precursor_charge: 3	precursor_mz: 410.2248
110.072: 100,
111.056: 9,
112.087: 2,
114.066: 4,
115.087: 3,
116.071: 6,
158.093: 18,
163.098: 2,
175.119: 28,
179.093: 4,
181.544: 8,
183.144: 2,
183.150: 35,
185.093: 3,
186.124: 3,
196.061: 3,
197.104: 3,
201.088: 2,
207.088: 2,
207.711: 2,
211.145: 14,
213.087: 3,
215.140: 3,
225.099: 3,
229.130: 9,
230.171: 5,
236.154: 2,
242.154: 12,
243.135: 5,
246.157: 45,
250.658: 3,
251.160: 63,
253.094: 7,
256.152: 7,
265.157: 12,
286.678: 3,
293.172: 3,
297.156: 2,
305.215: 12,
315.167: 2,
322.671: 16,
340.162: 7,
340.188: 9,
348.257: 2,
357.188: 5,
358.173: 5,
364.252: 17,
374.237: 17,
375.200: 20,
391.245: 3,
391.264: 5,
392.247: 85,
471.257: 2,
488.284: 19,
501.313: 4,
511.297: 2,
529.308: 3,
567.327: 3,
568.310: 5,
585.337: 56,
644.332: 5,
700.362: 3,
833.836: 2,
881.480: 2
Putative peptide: [TMTpro]-SHDPIEAR (99%)
PTMs: a TMTpro tag on the N-terminus
Chemical formula: C46[13C]7H86N14[15N]2O17
Monoisotopic mass: 1227.6532 Da
Mass error: -0.5 ppm
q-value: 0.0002
Protein match: Ankyrin-2 (Ank2, Q8C8R3)
Residues: 1303-1310
Taxon: Mus musculus
Neutral mass: 1227.653 Da
Residues whose order the peaks leave open: none
Explained peaks:
* 175.119 = y1+
* 246.157 = y2+
* 375.200 = y3+
* 488.284 = y4+
* 585.337 = y5+
* 293.172 = y5++
* 700.362 = y6+
* 392.247 = b1+
* 529.308 = b2+
* 265.157 = b2++
* 644.332 = b3+
* 322.671 = b3++
* 158.093 = y1-NH3+
* 229.130 = y2-NH3+
* 357.188 = y3-H2O+
* 358.173 = y3-NH3+
* 471.257 = y4-NH3+
* 567.327 = y5-H2O+
* 568.310 = y5-NH3+
* 511.297 = b2-H2O+
* 256.152 = b2-H2O++
* 364.252 = a1+
* 501.313 = a2+
* 183.150 = int. PI-CO
* 185.093 = int. DP-CO
* 201.088 = int. EA
* 211.145 = int. PI
* 213.087 = int. DP
* 215.140 = int. IE-CO
* 225.099 = int. HD-CO
* 243.135 = int. IE
* 253.094 = int. HD
* 340.188 = int. PIE
* 110.072 = immonium H
* 112.087 = immonium R-NH3
* 305.215 = intact tag

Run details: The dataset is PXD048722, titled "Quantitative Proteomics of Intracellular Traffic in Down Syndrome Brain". The specimen is from Mus musculus. Recorded for this sample: strain: Ts65Dn x B6C3F1 offspring; material: cerebral cortex synaptic fraction; extract: Triton-insoluble synaptic fraction. Protein digestion was performed with trypsin. Instrument: Orbitrap Fusion.